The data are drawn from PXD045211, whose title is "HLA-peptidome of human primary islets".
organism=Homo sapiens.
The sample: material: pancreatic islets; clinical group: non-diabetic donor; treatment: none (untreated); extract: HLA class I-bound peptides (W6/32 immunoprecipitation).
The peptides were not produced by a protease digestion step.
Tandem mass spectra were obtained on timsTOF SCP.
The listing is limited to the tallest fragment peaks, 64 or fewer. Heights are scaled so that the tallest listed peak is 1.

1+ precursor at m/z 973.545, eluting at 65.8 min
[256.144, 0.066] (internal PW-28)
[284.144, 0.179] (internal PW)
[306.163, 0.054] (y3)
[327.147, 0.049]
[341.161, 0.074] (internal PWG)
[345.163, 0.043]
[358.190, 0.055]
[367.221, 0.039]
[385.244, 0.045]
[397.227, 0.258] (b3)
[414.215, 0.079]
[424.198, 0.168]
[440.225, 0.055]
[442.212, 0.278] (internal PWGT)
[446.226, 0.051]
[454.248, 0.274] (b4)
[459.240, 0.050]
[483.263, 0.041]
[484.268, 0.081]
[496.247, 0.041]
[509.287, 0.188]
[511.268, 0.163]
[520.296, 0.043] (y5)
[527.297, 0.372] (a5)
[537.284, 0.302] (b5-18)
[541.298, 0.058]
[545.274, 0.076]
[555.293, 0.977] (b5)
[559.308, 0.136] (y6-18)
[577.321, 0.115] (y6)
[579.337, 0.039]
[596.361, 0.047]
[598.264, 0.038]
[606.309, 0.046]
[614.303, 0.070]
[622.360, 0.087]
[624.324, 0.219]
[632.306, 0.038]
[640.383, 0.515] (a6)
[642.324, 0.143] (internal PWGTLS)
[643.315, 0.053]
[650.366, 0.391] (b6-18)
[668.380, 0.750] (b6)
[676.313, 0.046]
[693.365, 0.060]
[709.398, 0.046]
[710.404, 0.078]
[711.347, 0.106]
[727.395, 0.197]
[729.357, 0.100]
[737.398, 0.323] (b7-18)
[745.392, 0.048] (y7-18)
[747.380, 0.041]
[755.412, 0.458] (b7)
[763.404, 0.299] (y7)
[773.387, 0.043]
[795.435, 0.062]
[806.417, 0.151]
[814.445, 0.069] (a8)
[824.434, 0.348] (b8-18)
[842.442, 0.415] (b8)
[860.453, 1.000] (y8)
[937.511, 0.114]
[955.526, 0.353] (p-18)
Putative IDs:
- LPWGTLSSL (99%)
Modified residues: none
Explained intensity: 74%
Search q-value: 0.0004
Measured neutral mass: 972.538 Da
Order not fixed by the main ion series: none